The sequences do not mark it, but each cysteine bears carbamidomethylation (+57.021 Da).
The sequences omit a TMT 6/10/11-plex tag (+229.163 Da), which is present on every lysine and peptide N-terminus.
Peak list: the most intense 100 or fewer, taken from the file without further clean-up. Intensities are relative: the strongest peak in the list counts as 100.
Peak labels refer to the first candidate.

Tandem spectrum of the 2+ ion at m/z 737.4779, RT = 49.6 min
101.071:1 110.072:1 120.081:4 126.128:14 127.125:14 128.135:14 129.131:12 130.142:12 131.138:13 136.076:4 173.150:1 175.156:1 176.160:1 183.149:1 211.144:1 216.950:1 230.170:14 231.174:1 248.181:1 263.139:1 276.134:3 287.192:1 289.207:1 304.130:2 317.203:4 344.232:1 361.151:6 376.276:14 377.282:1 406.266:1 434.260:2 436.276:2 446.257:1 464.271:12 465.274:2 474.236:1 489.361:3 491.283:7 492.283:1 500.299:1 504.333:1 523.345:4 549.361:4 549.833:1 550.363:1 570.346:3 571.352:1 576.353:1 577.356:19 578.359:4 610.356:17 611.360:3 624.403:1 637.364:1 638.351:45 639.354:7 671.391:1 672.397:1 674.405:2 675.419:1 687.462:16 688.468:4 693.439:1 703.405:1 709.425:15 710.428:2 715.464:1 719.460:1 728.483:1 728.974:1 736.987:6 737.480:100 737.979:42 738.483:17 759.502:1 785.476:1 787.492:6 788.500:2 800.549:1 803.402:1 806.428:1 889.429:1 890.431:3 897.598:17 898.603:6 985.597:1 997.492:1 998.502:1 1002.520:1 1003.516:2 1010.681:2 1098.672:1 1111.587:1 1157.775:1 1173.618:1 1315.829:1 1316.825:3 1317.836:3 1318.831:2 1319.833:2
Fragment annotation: [(376.28, "y1 +K"), (489.36, "y2 +I"), (687.46, "y4 +PT"), (344.23, "y4++"), (800.55, "y5 +L"), (897.60, "y6 +P"), (1010.68, "y7 +L"), (317.20, "b1 +S"), (464.27, "b2 +F"), (577.36, "b3 +L"), (674.41, "b4 +P"), (787.49, "b5 +L"), (985.60, "b7 +PT"), (1098.67, "b8 +I"), (446.26, "b2-H2O"), (289.21, "a1"), (436.28, "a2"), (549.36, "a3"), (759.50, "a5"), (737.48, "parent++"), (120.08, "imm. F"), (230.17, "intact tag"), (126.13, "tag reporter"), (127.13, "tag reporter"), (128.14, "tag reporter"), (129.13, "tag reporter"), (130.14, "tag reporter"), (131.14, "tag reporter"), (231.17, "intact tag isotope"), (377.28, "y1 isotope"), (465.27, "b2 isotope"), (550.36, "a3 isotope"), (578.36, "b3 isotope"), (688.47, "y4 isotope"), (737.98, "parent++ isotope"), (738.48, "parent++ 2nd isotope"), (788.50, "b5 isotope"), (898.60, "y6 isotope")]
Match: SFLPLPTIK 0.99
Elemental formula: C66[13C]8H122N12[15N]2O16 | Calculated mass: 1472.9372 Da | Explained intensity: 68% | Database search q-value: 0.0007 | Precursor neutral mass: 1472.941 Da | Residues whose order the peaks leave open: P6-T7

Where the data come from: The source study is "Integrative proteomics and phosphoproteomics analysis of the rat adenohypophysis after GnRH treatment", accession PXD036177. The sample was taken from Rattus norvegicus. Experimental condition: material: adenohypophysis; multiplexed conditions: negative control and GnRH (gonadorelin) treated. Peptides were generated by digestion with trypsin. The fragmentation method was HCD, and the measurements were made on Q Exactive HF.